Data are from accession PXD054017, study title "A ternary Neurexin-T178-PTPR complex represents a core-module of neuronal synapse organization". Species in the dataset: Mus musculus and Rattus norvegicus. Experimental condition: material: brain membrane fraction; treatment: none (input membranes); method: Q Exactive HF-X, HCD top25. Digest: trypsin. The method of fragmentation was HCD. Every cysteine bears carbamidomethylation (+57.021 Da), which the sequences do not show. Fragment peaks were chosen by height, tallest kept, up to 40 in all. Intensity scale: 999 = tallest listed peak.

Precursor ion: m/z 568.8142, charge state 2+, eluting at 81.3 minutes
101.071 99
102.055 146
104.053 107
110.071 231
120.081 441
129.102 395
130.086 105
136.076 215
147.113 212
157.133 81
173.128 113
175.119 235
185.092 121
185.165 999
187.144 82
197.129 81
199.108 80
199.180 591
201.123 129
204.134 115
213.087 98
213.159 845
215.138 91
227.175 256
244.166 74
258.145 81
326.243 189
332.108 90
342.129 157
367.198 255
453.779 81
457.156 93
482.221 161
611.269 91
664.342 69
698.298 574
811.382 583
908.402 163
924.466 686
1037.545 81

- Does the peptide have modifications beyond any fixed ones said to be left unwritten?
  Yes. Present: deamidation on Q6.

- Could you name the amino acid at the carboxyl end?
  K (lysine).

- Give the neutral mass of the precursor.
  1135.614 Da, where the mass equals 2 times (m/z − 1.00728).

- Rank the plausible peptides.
  VLLLSQ[Deamidated]DYGK
Posterior probability: 99%
Alternatives: n/a

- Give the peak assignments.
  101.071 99 ?
102.055 146 ?
104.053 107 ?
110.071 231 ?
120.081 441 ?
129.102 395 y1-H2O
130.086 105 y1-NH3
136.076 215 Y immonium
147.113 212 y1
157.133 81 ?
173.128 113 internal LS-CO
175.119 235 ?
185.092 121 ?
185.165 999 a2
187.144 82 ?
197.129 81 ?
199.108 80 ?
199.180 591 internal LL-CO
201.123 129 internal LS
204.134 115 y2
213.087 98 ?
213.159 845 b2
215.138 91 ?
227.175 256 internal LL
244.166 74 ?
258.145 81 ?
326.243 189 b3
332.108 90 internal SQ[Deamidated]D
342.129 157 ?
367.198 255 y3
453.779 81 ?
457.156 93 ?
482.221 161 y4
611.269 91 y5
664.342 69 ?
698.298 574 y6
811.382 583 y7
908.402 163 ?
924.466 686 y8
1037.545 81 y9

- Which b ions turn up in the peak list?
  b2 and b3.

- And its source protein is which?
  Spectrin beta chain, non-erythrocytic 1 (Sptbn1, Q62261, Mus musculus), residues 549 to 558; the same sequence is also encoded elsewhere (other genes: 1).

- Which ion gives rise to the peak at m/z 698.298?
  m/z 698.298 is labelled y6, which refers to the last 6 residues (SQDYGK), charge 1+.